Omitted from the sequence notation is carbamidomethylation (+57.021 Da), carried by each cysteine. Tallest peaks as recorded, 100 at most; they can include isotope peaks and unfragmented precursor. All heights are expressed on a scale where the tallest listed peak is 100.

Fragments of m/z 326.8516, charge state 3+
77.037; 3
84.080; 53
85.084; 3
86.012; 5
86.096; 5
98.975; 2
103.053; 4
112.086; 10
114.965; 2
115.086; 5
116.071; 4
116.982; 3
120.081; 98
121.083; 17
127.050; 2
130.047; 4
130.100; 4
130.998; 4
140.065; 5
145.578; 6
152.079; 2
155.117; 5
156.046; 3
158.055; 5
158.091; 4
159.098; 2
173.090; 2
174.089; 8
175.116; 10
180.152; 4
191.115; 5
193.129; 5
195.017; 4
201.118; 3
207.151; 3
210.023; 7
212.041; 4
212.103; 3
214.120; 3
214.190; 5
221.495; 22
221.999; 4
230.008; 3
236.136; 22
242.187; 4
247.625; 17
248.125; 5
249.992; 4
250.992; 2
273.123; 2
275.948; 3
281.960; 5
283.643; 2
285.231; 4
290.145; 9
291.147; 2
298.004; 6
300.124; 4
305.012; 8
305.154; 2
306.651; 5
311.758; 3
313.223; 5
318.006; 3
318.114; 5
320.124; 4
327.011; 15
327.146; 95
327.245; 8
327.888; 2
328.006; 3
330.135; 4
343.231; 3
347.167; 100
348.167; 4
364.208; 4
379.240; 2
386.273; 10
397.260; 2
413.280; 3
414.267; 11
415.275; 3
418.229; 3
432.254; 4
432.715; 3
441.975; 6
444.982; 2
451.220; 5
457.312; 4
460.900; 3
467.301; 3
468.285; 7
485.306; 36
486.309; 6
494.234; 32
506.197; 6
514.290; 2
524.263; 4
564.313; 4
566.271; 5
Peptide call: KITAAFGDR
ID confidence: 99%
Also possible: -
Modified residues: none; Molecular formula: C43H71N13O13; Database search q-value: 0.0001; Organism: Haloferax mediterranei; Stretches of unproven order: K1-I2
Peaks accounted for: imm(K-NH3) = 84.080, imm(K-NH3) 13C = 85.084, imm(L/I) = 86.096, imm(R-NH3) = 112.086, imm(F) = 120.081, imm(F) 13C = 121.083, y2²⁺ = 145.578, y1-NH3 = 158.091, int. TA = 173.090, y3²⁺ = 174.089, y1 = 175.116, a2 = 214.190, b2 = 242.187, y4²⁺ = 247.625, y4²⁺ 13C = 248.125, y2-NH3 = 273.123, y2 = 290.145, y2 13C = 291.147, int. FGD = 320.124, y3-NH3 = 330.135, b3 = 343.231, y3 = 347.167, y3 13C = 348.167, a4 = 386.273, b4 = 414.267, a5 = 457.312, b5-H2O = 467.301, b5-NH3 = 468.285, b5 = 485.306, b5 13C = 486.309, y4 = 494.234

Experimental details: Species: Haloferax mediterranei ATCC 33500. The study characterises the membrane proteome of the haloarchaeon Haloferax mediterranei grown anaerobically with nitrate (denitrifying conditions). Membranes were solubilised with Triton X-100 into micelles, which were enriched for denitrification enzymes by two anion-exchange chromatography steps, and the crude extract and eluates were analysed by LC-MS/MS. Sample details: strain: R-4 (ATCC 33500); material: membrane fraction (detergent micelles); genotype: wild type; treatment: anaerobic with 50 mM nitrate (denitrifying); time: 6 days anaerobic incubation; medium: 20% salt water with 0.5% yeast extract; extract: Triton X-100 solubilised membrane proteins; method: reversed-phase peptide LC, positive ESI QTOF, Auto MS/MS. The sample was digested using trypsin. Fragmentation technique: CID.